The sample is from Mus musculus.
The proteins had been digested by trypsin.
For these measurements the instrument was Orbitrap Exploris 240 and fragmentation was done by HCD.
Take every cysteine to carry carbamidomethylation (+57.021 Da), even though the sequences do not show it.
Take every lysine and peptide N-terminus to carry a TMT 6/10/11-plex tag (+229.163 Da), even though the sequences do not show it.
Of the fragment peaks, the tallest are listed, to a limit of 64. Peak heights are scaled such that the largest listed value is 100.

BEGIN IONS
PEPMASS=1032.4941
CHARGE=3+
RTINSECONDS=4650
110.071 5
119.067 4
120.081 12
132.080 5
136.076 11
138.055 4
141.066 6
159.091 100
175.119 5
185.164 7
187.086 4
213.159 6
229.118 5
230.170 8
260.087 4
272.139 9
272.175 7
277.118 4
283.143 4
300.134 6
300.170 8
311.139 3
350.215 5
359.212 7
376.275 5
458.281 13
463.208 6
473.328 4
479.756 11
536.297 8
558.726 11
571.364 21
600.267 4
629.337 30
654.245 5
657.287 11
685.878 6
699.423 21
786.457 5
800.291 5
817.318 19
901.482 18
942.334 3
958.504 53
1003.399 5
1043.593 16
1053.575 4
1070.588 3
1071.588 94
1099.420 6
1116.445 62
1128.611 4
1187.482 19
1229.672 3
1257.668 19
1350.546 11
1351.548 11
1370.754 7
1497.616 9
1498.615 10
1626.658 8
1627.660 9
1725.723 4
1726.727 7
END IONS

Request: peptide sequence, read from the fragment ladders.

The uncharged mass of the precursor at m/z 1032.4941 (3+) is 3094.460 Da.

Start at 19.018 (water plus a proton) and follow the y series from the C-terminus:
y1 175.119: +156.101 = R
y3 463.208: +288.089 = possibly C(+57.02) + Q (order not shown)
y4 600.267: +137.059 = H
y5 657.287: +57.020 = G
y6 817.318: +160.031 = C(+57.02)
y7 1003.399: +186.081 = W
y8 1116.445: +113.046 = P(+15.99)
y9 1187.482: +71.037 = A
y10 1350.546: +163.064 = Y
y11 1497.616: +147.070 = F
y12 1626.658: +129.042 = E
y13 1725.723: +99.065 = V
Intact peptide (MH+) less the final y ion: 1369.74 = an unassigned stretch

b series (read from the N-terminus; start 1.007, a proton):
b1 359.212: +358.205 = E with the terminal +229.16
b2 458.281: +99.069 = V
b3 571.364: +113.083 = L/I
b4 699.423: +128.059 = Q
b5 786.457: +87.034 = S
b6 901.482: +115.025 = D
b7 958.504: +57.022 = G
b8 1071.588: +113.084 = L/I
b9 1257.668: +186.080 = W
b10 1370.754: +113.086 = L/I

Reading, N- to C-terminus: EVLQSDGLWLVEFYAP[Oxidation]WCGH<gap 288.089>R (unresolved stretches are given as masses). L = Leu or Ile.

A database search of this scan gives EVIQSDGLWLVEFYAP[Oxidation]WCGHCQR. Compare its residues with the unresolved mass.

- C[Carbamidomethyl]Q: calculated 288.089, observed 288.089
The peptide's calculated mass is 3094.463 Da.

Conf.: 90%
Identified fragments:
* 159.091 = immonium W
* 1071.588 = b8
* 1116.445 = y8
* 958.504 = b7
* 571.364 = b3
* 699.423 = b4
* 817.318 = y6
* 1187.482 = y9
* 1257.668 = b9
* 901.482 = b6
* 1043.593 = a8
* 458.281 = b2
* 120.081 = immonium F
* 558.726 = y8++
* 1351.548 = y10 iso1
* 657.287 = y5
* 136.076 = immonium Y
* 1350.546 = y10
* 1498.615 = y11 iso1
* 1497.616 = y11
* 1627.660 = y12 iso1
* 272.139 = internal P[Oxidation]W-CO
* 300.170 = internal LW
* 230.170 = whole tag
* 1626.658 = y12
* 1370.754 = b10
* 359.212 = b1
* 272.175 = internal LW-CO
* 185.164 = internal VI-CO
* 1726.727 = y13 iso1
* 463.208 = y3
* 1099.420 = y8-NH3
* 300.134 = internal P[Oxidation]W
* 213.159 = internal VI
* 229.118 = internal VE
* 110.071 = immonium H
* 786.457 = b5
* 175.119 = y1
* 654.245 = internal P[Oxidation]WCGH
* 1003.399 = y7
* 800.291 = y6-NH3
* 283.143 = internal FY-CO
* 1053.575 = b8-H2O
* 600.267 = y4
* 1725.723 = y13
* 260.087 = internal SDG
* 277.118 = internal EF
* 311.139 = internal FY
* 1229.672 = a9